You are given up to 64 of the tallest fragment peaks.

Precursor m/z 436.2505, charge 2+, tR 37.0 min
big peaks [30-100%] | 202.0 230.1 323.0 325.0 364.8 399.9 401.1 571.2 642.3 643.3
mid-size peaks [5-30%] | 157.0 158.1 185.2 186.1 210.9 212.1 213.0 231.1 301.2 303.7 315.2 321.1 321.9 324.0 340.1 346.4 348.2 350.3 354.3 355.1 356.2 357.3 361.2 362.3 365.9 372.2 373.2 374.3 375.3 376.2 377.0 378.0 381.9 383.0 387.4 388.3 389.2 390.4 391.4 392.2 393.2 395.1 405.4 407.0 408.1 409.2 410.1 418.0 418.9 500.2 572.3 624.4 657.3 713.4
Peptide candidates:
1. (+57.02)-TAAAKPAGK (70%)
2. something unlisted (30%)
Measured neutral mass: 870.486 Da
Assigned peaks: 642.3 -> y7, 643.3 -> y7 iso1, 230.1 -> b2, 202.0 -> a2, 571.2 -> y6, 372.2 -> y4 or b4, 301.2 -> b3, 572.3 -> y6 iso1, 500.2 -> y5 or b5, 186.1 -> y2-H2O, 713.4 -> y8

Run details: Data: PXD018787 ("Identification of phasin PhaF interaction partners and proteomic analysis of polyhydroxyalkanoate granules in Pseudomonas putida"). Species of origin: Pseudomonas putida KT2440. Pull-down eluates or isolated PHA granules run briefly on SDS-PAGE, two gel slices trypsin-digested; nanoLC on Acclaim PepMap C18 (110 min gradient), LTQ-Orbitrap Velos positive mode, top-15 CID. Protease for the digest: trypsin. Acquired on LTQ Orbitrap Velos with CID. Fragment tolerance: 0.5 m/z.